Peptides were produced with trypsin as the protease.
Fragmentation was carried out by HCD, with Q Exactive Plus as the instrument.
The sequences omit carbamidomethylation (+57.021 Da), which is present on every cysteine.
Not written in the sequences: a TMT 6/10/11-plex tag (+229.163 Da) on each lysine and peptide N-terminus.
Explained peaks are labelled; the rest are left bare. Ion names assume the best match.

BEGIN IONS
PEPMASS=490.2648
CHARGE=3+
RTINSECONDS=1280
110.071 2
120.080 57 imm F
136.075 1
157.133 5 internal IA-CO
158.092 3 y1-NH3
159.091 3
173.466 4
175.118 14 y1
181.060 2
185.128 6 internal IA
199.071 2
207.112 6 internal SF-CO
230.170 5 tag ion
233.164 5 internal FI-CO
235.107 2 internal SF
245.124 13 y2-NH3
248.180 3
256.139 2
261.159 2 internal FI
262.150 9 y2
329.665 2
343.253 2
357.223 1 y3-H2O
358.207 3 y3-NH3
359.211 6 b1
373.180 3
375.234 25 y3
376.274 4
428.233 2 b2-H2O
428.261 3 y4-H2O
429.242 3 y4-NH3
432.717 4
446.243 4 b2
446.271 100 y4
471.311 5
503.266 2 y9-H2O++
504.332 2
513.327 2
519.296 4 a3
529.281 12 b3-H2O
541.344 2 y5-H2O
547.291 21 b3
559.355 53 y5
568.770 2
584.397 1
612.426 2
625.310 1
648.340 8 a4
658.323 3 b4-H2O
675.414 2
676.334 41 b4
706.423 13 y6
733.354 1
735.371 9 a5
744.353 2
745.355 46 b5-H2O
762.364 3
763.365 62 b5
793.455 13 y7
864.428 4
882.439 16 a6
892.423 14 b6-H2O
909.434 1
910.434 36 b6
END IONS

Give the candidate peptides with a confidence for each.
ESTESFIAISR, probability 0.99